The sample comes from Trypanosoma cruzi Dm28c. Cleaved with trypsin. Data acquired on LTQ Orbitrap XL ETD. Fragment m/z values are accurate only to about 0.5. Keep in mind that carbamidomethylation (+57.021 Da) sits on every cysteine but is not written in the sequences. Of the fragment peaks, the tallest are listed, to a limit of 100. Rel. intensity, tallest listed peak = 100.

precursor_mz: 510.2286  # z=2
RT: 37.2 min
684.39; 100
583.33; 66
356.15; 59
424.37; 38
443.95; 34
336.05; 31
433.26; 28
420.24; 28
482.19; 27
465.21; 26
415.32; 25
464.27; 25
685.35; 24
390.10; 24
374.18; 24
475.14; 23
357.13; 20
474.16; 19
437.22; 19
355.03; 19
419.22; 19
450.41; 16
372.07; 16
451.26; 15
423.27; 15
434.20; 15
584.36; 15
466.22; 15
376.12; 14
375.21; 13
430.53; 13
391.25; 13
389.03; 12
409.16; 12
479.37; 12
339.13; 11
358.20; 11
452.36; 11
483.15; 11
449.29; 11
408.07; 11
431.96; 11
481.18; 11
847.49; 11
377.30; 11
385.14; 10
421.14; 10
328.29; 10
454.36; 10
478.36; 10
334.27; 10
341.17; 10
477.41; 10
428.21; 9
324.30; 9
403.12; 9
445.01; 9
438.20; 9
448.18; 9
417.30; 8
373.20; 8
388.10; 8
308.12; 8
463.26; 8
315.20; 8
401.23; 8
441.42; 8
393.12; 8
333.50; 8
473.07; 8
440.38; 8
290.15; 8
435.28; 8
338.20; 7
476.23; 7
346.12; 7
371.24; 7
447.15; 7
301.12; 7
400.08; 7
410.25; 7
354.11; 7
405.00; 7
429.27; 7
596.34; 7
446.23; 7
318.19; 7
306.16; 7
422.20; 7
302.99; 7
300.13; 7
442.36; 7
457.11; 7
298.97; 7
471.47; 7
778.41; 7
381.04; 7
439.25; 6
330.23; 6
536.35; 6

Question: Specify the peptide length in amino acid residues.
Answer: A total of 8 residues.

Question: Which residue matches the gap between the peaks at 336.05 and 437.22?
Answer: Here the gap is 101.17, a match for threonine (T) with its residue mass of 101.05.

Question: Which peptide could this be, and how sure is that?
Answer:
* DGYTYCLK - 98%

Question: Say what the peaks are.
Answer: 684.39: y(5); 583.33: y(4); 424.37: y(6)++; 336.05: b(3); 420.24: y(3); 685.35: y(5) M+1; 437.22: b(4); 419.22: b(4)-H2O; 584.36: y(4) M+1; 847.49: y(6); 421.14: y(3) M+1; 308.12: a(3); 318.19: b(3)-H2O

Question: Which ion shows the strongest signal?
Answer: That peak, m/z 684.39, is y(5): the last 5 residues (TYCLK), charge 1+.

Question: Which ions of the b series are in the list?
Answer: b3 and b4.

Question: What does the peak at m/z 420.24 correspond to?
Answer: m/z 420.24: y(3), the last 3 residues (CLK), charge 1+.

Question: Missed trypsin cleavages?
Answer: No, none.